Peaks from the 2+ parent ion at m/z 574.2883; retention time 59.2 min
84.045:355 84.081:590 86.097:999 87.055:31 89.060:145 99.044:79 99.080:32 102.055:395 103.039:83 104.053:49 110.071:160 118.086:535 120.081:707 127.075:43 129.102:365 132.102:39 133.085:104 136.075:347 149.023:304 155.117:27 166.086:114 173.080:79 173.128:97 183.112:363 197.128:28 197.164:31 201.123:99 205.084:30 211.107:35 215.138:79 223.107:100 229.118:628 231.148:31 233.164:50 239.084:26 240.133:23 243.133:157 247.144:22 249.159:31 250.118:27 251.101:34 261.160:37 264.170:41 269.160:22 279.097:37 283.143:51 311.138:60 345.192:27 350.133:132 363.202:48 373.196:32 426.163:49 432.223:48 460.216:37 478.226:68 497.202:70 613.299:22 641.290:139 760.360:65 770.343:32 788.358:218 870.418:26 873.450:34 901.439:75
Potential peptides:
* KYADYFLEV (confidence 99%)
Modifications: none; Error: +2.0 ppm; Explained intensity: 69%; Protein match: Cyclin-J (CCNJ, Q5T5M9); Organism: Homo sapiens; Neutral mass: 1146.562 Da
Peak labels:
84.045 355 Imm-E-H2O
84.081 590 Imm-K-NH3
86.097 999 Imm-L/I
87.055 31 ?
89.060 145 ?
99.044 79 ?
99.080 32 ?
102.055 395 Imm-E
103.039 83 ?
104.053 49 ?
110.071 160 ?
118.086 535 y1
120.081 707 Imm-F
127.075 43 ?
129.102 365 ?
132.102 39 ?
133.085 104 ?
136.075 347 Imm-Y
149.023 304 ?
155.117 27 ?
166.086 114 ?
173.080 79 ?
173.128 97 ?
183.112 363 ?
197.128 28 ?
197.164 31 ?
201.123 99 ?
205.084 30 ?
211.107 35 ?
215.138 79 int LE-CO
223.107 100 ?
229.118 628 y2-H2O
231.148 31 ?
233.164 50 int FL-CO
239.084 26 ?
240.133 23 ?
243.133 157 int LE
247.144 22 ?
249.159 31 ?
250.118 27 ?
251.101 34 int DY-CO
261.160 37 int FL
264.170 41 a2
269.160 22 ?
279.097 37 int DY
283.143 51 int YF-CO
311.138 60 int YF
345.192 27 b3-H2O
350.133 132 int YAD
363.202 48 b3
373.196 32 ?
426.163 49 int DYF
432.223 48 ?
460.216 37 b4-H2O
478.226 68 b4
497.202 70 int ADYF
613.299 22 a5
641.290 139 b5
760.360 65 a6
770.343 32 b6-H2O
788.358 218 b6
870.418 26 ?
873.450 34 a7
901.439 75 b7

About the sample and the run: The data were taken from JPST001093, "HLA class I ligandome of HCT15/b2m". Species of origin: Homo sapiens. A protease was not used on the sample before the peptides were measured. Acquisition was done on Q Exactive.